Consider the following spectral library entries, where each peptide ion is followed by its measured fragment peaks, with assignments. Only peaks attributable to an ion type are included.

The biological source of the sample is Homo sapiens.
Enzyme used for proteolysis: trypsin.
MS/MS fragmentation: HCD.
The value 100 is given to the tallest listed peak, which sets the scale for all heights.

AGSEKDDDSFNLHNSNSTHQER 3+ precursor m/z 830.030
110.072   19% [immonium H]
175.119   9% [y1+]
327.129   10% [b4-H2O+]
345.140   8% [b4+]
432.220   5% [y3+]
536.745   8% [y9++]
569.278   8% [y4+]
588.265   10% [b6+]
605.269   27% [y10++]
670.326   12% [y5+]
703.293   8% [b7+]
708.802   15% [b13++]
709.306   17% [b13++ M+1]
757.349   8% [y6+]
765.824   16% [b14++]
787.338   10% [y20+++]
792.365   5% [y13++]
806.347   14% [y21+++]
818.327   24% [b8+]
824.026   33% [precursor-H2O+++]
824.355   100% [precursor-NH3+++]
835.881   21% [y14++]
871.398   13% [y7+]
893.396   5% [y15++]
950.910   11% [y16++]
958.437   32% [y8+]
999.924   5% [y17-NH3++]
1008.424   33% [y17++]
1072.477   68% [y9+]
1166.463   11% [b11+]
1209.536   24% [y10+]
1279.555   18% [b12+]
Probability correct: 0.99

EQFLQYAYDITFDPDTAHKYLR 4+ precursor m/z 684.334
120.081   11% [immonium F]
136.076   44% [immonium Y]
175.119   8% [y1+]
207.112   4% [internal YA-CO]
235.107   8% [internal YA]
240.097   8% [b2-H2O+]
258.108   4% [b2+]
279.097   15% [internal YD]
350.133   7% [internal AYD]
364.149   9% [internal TFD]
387.165   19% [b3-H2O+]
389.219   7% [internal QFL]
405.179   9% [b3+]
451.267   7% [y3+]
500.249   9% [b4-H2O+]
550.795   100% [y9++]
608.309   22% [y10++]
628.311   7% [b5-H2O+]
646.318   10% [b5+]
681.844   38% [y11++]
716.419   9% [y5+]
732.366   59% [y12++]
788.908   18% [y13++]
791.369   9% [b6-H2O+]
809.384   12% [b6+]
846.419   16% [y14++]
880.419   13% [b7+]
888.497   9% [y7+]
927.947   16% [y15++]
1100.583   29% [y9+]
1215.620   9% [y10+]
Probability correct: 0.99

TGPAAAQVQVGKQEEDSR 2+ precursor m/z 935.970
175.120   14% [y1+]
256.129   18% [b3+]
262.151   100% [y2+]
309.157   10% [b4-H2O+]
327.167   22% [b4+]
380.192   38% [b5-H2O+]
398.205   34% [b5+]
451.229   29% [b6-H2O+]
469.243   29% [b6+]
506.219   8% [y4+]
579.288   16% [b7-H2O+]
597.302   24% [b7+]
635.266   20% [y5+]
696.370   34% [b8+]
737.361   9% [y13++]
763.325   18% [y6+]
772.887   23% [y14++]
824.422   10% [b9+]
856.928   41% [y16++]
857.431   52% [y16++ M+1]
885.457   17% [y17++]
923.497   22% [b10+]
926.956   19% [precursor-H2O++]
927.468   29% [precursor-NH3++]
927.964   38% [precursor-NH3++ M+1]
948.437   100% [y8+]
1047.509   46% [y9+]
1158.545   20% [y10-NH3+]
1175.569   88% [y10+]
1274.628   64% [y11+]
1385.671   17% [y12-NH3+]
1402.695   57% [y12+]
1473.730   57% [y13+]
1544.790   8% [y14+]
1609.795   27% [b16+]
Probability correct: 0.99

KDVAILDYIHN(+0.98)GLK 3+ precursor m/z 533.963
110.071   26% [immonium H]
129.102   69% [y1-H2O+]
130.086   26% [y1-NH3+]
136.076   75% [immonium Y]
147.113   31% [y1+]
187.108   21% [internal DV-CO]
215.102   25% [internal DV]
226.119   19% [b2-H2O+]
227.102   16% [b2-NH3+]
229.118   15% [internal LD]
244.128   26% [b2+]
253.093   16% [internal HN(+0.98)]
285.155   24% [y5++]
286.139   47% [internal DVA]
317.218   30% [y3+]
343.198   14% [b3+]
397.208   15% [b4-NH3+]
399.221   14% [internal DVAI]
414.235   28% [b4+]
432.243   30% [y4+]
527.319   61% [b5+]
537.287   22% [y9++]
569.304   100% [y5+]
642.334   12% [b11++]
682.389   45% [y6+]
755.428   52% [b7+]
845.450   32% [y7+]
918.488   23% [b8+]
960.480   56% [y8+]
1073.561   43% [y9+]
Probability correct: 0.99

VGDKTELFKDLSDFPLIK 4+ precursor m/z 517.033
120.080   100% [immonium F]
129.102   61% [a2+]
130.086   11% [y1-NH3+]
147.112   22% [y1+]
183.149   11% [internal PL-CO]
187.143   7% [y3++]
201.122   8% [internal LS]
211.143   24% [internal PL]
235.669   21% [y4++]
244.128   6% [a3+]
260.195   22% [y2+]
324.226   6% [internal PLI]
373.279   11% [y3+]
470.332   56% [y4+]
567.294   8% [b10++]
617.402   12% [y5+]
630.304   6% [b6+]
656.019   10% [y17+++]
656.353   14% [y17+++ M+1]
716.353   5% [b13-NH3++]
724.863   22% [b13++]
732.428   7% [y6+]
743.388   6% [b7+]
819.453   12% [y7+]
890.455   7% [b8+]
1047.570   9% [y9+]
Probability correct: 0.99